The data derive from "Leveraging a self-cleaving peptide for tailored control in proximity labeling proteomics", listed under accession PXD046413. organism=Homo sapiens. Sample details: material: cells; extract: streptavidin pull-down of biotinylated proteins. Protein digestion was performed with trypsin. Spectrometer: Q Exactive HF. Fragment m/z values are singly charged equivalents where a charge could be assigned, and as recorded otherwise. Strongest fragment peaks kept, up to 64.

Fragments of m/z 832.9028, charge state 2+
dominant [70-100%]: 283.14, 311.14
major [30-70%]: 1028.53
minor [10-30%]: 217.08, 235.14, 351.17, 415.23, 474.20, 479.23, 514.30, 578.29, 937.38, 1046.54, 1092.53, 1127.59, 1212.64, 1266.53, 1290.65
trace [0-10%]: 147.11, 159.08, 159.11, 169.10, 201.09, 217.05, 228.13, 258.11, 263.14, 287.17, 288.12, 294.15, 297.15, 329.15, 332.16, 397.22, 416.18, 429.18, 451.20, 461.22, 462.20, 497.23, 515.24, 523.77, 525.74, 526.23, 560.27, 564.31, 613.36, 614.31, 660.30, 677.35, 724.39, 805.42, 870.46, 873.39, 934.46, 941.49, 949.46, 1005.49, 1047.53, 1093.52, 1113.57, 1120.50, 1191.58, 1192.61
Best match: YFYVSAEQVVQGM[Oxidation]K
Estimated probability: 0.99
Modifications: oxidation on M13
Formula: C76H113N17O23S
Precursor error: -0.3 ppm
Share of listed intensity explained: 67%
Bond coverage: 12 of 13
Residues the ladder does not order: Y1-F2
Peak labels:
147.11 y1
159.08 int(SA)
201.09 int(AE)
228.13 int(QV)
235.14 int(YV-CO)
258.11 int(EQ)
263.14 int(YV)
283.14 a2
287.17 y3-CH4SO
288.12 int(SAE)
294.15 y2
311.14 b2
329.15 int(AEQ)
351.17 y3
415.23 y4-CH4SO
416.18 int(SAEQ)
461.22 y4-H2O
462.20 y4-NH3
474.20 b3
479.23 y4
514.30 y5-CH4SO
578.29 y5
613.36 y6-CH4SO
660.30 b5
677.35 y6
805.42 y7
870.46 y8-CH4SO
934.46 y8
1005.49 y9
1028.53 y10-CH4SO
1092.53 y10
1191.58 y11